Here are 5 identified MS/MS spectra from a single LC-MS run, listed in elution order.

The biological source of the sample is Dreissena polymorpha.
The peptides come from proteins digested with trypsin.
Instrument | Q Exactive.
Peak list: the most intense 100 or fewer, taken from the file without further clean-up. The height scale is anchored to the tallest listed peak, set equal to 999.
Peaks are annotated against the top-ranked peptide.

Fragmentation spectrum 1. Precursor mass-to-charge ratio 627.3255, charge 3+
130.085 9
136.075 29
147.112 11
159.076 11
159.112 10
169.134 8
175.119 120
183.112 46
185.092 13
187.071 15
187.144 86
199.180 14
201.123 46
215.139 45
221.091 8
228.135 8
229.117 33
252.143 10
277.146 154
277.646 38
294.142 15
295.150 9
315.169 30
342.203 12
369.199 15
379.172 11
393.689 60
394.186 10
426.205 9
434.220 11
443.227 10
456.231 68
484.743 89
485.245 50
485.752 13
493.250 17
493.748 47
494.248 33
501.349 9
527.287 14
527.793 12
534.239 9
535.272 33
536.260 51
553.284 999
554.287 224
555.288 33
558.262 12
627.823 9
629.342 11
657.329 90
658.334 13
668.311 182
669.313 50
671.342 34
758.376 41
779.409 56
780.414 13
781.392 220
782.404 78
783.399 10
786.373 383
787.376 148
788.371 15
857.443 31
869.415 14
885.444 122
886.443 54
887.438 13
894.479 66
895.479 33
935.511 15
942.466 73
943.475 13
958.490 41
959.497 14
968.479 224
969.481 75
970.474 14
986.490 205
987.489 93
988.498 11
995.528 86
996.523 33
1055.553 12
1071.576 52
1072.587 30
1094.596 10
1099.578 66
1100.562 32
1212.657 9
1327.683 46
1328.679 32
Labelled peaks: 175.12 y1; 369.20 y3; 456.23 y4; 553.28 y5; 277.15 y5++; 668.31 y6; 781.39 y7; 894.48 y8; 995.53 y9; 1094.60 y10; 187.07 b2; 558.26 b6; 657.33 b7; 786.37 b8; 393.69 b8++; 885.44 b9; 443.23 b9++; 986.49 b10; 493.75 b10++; 1099.58 b11; 1212.66 b12; 1327.68 b13; 295.15 y2-NH3; 535.27 y5-H2O; 536.26 y5-NH3; 434.22 b9-H2O++; 968.48 b10-H2O; 484.74 b10-H2O++; 159.08 a2; 758.38 a8; 857.44 a9; 958.49 a10; 1071.58 a11; 183.11 internal-TV-H2O; 185.09 internal-PS; 187.14 internal-TI-CO; 201.12 internal-TV; 215.14 internal-TI; 229.12 internal-VE; 342.20 internal-ILD; 379.17 internal-PSGH; 277.65 y5++ isotope; 485.25 b10-H2O++ isotope; 494.25 b10++ isotope; 554.29 y5 isotope; 555.29 y5 2nd isotope; 658.33 b7 isotope; 669.31 y6 isotope; 787.38 b8 isotope; 886.44 b9 isotope; 895.48 y8 isotope; 959.50 a10 isotope; 969.48 b10-H2O isotope; 987.49 b10 isotope; 988.50 b10 2nd isotope; 996.52 y9 isotope; 1072.59 a11 isotope; 1328.68 b13 isotope
Putative peptide: DAGRGTVEVTILDPSGHR
ID confidence: secure
Could also be: none close
PTMs: none | Protein: Uncharacterized protein (DPMN_118122, A0A9D4JN80) | Precursor neutral mass: 1878.955 Da

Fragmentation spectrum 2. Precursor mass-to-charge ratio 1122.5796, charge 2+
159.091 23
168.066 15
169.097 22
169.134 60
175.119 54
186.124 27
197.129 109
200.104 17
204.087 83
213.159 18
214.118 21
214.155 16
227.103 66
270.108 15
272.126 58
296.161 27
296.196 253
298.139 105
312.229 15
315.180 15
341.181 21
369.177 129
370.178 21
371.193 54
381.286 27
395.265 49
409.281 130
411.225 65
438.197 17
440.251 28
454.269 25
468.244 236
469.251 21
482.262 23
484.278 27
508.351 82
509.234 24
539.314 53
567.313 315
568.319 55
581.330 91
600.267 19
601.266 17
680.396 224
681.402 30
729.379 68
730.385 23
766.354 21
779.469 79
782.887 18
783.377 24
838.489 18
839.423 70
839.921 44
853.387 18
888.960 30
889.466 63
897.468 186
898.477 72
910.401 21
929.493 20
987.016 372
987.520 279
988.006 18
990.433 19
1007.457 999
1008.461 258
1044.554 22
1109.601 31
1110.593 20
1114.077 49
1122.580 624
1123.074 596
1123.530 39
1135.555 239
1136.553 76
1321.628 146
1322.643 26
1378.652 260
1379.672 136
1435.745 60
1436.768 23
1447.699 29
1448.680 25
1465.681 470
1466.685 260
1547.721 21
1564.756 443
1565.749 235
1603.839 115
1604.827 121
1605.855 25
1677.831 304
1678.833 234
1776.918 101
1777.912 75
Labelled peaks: 175.12 y1; 766.35 y7; 853.39 y8; 910.40 y9; 1007.46 y10; 1135.56 y11; 1321.63 y12; 1378.65 y13; 1465.68 y14; 1564.76 y15; 782.89 y15++; 1677.83 y16; 839.42 y16++; 1776.92 y17; 888.96 y17++; 987.02 y19++; 272.13 b3; 369.18 b4; 468.24 b5; 567.31 b6; 680.40 b7; 779.47 b8; 1109.60 b11; 990.43 y10-NH3; 1447.70 y14-H2O; 1448.68 y14-NH3; 1547.72 y15-NH3; 929.49 y18-H2O++; 1605.86 b17-NH3; 341.18 a4; 440.25 a5; 1114.08 precursor-NH3++; 1122.58 precursor++; 169.13 internal-PV-CO; 197.13 internal-PV; 213.16 internal-VI; 270.11 internal-GDP; 296.20 internal-PVV; 312.23 internal-VVI; 315.18 internal-WK; 409.28 internal-PVVI; 411.23 internal-DPVV; 508.35 internal-PVVIV; 159.09 imm. W; 370.18 b4 isotope; 469.25 b5 isotope; 568.32 b6 isotope; 681.40 b7 isotope; 839.92 y16++ isotope; 987.52 y19++ isotope; 1008.46 y10 isotope; 1123.07 precursor++ isotope; 1136.55 y11 isotope; 1322.64 y12 isotope; 1466.69 y14 isotope; 1565.75 y15 isotope; 1678.83 y16 isotope; 1777.91 y17 isotope
Putative peptide: VGDPVVIVSGWKPGSGSTNTMR
ID confidence: secure
Could also be: none close
PTMs: none | Protein: Pyruvate kinase (DPMN_181123, A0A9D4I507) | Precursor neutral mass: 2243.145 Da

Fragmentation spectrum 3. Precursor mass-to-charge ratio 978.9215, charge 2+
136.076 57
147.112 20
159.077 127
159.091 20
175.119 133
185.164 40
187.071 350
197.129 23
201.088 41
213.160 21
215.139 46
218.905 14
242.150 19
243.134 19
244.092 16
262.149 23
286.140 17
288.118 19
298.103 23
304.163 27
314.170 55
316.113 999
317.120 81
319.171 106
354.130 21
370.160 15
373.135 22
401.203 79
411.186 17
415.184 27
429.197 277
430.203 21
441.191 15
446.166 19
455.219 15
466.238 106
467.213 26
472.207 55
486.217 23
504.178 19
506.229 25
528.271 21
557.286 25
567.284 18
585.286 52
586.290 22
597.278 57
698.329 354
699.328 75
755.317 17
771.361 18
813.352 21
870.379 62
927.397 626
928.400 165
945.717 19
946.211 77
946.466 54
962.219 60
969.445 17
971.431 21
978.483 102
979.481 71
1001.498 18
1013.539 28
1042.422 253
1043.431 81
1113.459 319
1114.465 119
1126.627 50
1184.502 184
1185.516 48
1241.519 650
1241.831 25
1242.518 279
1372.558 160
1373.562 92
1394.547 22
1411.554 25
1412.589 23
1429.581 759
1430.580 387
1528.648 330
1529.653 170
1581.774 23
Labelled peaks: 175.12 y1; 262.15 y2; 319.17 y3; 466.24 y4; 597.28 y5; 698.33 y6; 813.35 y7; 870.38 y8; 927.40 y9; 1042.42 y10; 1113.46 y11; 1184.50 y12; 1241.52 y13; 1372.56 y14; 1429.58 y15; 1528.65 y16; 187.07 b2; 316.11 b3; 429.20 b4; 528.27 b5; 585.29 b6; 298.10 b3-H2O; 411.19 b4-H2O; 159.08 a2; 288.12 a3; 401.20 a4; 185.16 internal-IV-CO; 201.09 internal-AE; 213.16 internal-IV; 215.14 internal-EI-CO; 243.13 internal-EI; 244.09 internal-ADG; 314.17 internal-AEI; 317.12 b3 isotope; 430.20 b4 isotope; 586.29 b6 isotope; 699.33 y6 isotope; 928.40 y9 isotope; 1043.43 y10 isotope; 1114.47 y11 isotope; 1185.52 y12 isotope; 1242.52 y13 isotope; 1373.56 y14 isotope; 1430.58 y15 isotope; 1529.65 y16 isotope
Putative peptide: DAEIVGMGAADGGDTMFGSR
ID confidence: secure
Could also be: none close
PTMs: none | Protein: Myosin motor domain-containing protein (DPMN_026642, A0A9D4RDQ0) | Precursor neutral mass: 1955.828 Da

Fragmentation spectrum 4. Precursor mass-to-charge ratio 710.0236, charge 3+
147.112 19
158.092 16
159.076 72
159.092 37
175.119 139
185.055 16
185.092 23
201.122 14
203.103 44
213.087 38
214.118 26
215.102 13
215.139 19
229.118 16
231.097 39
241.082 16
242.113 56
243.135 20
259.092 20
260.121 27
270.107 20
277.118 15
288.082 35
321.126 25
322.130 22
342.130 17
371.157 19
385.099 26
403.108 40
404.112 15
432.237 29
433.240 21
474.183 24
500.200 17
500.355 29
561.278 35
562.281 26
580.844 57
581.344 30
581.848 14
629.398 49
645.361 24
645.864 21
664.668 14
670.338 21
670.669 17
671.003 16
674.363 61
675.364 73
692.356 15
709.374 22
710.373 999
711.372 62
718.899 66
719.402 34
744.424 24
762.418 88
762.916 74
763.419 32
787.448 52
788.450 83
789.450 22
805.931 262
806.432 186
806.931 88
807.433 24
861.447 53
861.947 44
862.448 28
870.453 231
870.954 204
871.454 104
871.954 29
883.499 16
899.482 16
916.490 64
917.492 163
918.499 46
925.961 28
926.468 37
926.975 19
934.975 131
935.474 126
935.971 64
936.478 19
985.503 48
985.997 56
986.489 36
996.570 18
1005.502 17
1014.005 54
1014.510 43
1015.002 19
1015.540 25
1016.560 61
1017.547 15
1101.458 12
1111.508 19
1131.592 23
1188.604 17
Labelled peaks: 175.12 y1; 500.36 y4; 629.40 y5; 744.42 y6; 580.84 y9++; 645.36 y10++; 718.90 y11++; 762.42 y12++; 805.93 y13++; 870.45 y14++; 934.98 y15++; 985.50 y16++; 1014.01 y17++; 159.08 b2; 260.12 b3; 158.09 y1-NH3; 883.50 y7-NH3; 861.45 y14-H2O++; 925.96 y15-H2O++; 926.47 y15-NH3++; 1005.50 y17-NH3++; 242.11 b3-H2O; 371.16 b4-H2O; 500.20 b5-H2O; 203.10 internal-TE-CO; 213.09 internal-TE-H2O; 215.14 internal-EL-CO; 231.10 internal-TE; 241.08 internal-EE-H2O; 243.14 internal-EL; 259.09 internal-EE; 277.12 internal-FE; 581.34 y9++ isotope; 581.85 y9++ 2nd isotope; 645.86 y10++ isotope; 719.40 y11++ isotope; 762.92 y12++ isotope; 763.42 y12++ 2nd isotope; 806.43 y13++ isotope; 806.93 y13++ 2nd isotope; 807.43 y13++ 3rd isotope; 861.95 y14-H2O++ isotope; 862.45 y14-H2O++ 2nd isotope; 870.95 y14++ isotope; 871.45 y14++ 2nd isotope; 871.95 y14++ 3rd isotope; 926.98 y15-NH3++ isotope; 935.47 y15++ isotope; 935.97 y15++ 2nd isotope; 936.48 y15++ 3rd isotope; 986.00 y16++ isotope; 1014.51 y17++ isotope
Putative peptide: TGTEESSFEFLRDELLVR
ID confidence: secure
Could also be: none close
PTMs: none | Protein: Protein-serine/threonine kinase (DPMN_194204, A0A9D4BE63) | Precursor neutral mass: 2127.049 Da

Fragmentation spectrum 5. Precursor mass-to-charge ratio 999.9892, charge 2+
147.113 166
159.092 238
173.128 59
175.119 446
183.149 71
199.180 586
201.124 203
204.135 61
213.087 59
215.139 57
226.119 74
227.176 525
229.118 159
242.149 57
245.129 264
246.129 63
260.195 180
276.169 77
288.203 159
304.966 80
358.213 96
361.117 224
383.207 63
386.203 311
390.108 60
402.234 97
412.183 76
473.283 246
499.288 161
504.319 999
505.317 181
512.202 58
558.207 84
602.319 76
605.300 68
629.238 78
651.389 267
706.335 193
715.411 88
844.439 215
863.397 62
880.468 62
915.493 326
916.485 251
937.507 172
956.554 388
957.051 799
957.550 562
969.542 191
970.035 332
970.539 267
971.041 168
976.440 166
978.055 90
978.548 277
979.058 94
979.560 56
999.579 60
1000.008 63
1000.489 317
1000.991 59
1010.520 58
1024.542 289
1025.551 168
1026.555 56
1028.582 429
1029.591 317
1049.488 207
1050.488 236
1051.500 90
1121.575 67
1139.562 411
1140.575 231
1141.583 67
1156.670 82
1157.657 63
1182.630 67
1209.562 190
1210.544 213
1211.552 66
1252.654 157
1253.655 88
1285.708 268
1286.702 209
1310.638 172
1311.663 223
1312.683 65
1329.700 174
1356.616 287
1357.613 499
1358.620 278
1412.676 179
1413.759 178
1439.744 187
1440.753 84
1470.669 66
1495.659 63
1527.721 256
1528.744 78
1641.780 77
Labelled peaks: 147.11 y1; 260.20 y2; 504.32 y4; 651.39 y5; 937.51 y8; 1024.54 y9; 1139.56 y10; 1252.65 y11; 1412.68 y12; 1527.72 y13; 1641.78 y14; 227.18 b2; 358.21 b3; 1495.66 b13; 1121.58 y10-H2O; 199.18 a2; 361.12 internal-MND; 390.11 internal-NDC[Carbamidomethyl]; 505.32 y4 isotope; 1025.55 y9 isotope; 1026.56 y9 2nd isotope; 1140.58 y10 isotope; 1141.58 y10 2nd isotope; 1253.66 y11 isotope
Putative peptide: LIMNDC[Carbamidomethyl]LDSGTQFPFIK
ID confidence: secure
Could also be: none close
PTMs: carbamidomethylation on C6 | Protein: Arb2 domain-containing protein (DPMN_110019, A0A9D4KBD3) | Precursor neutral mass: 1997.964 Da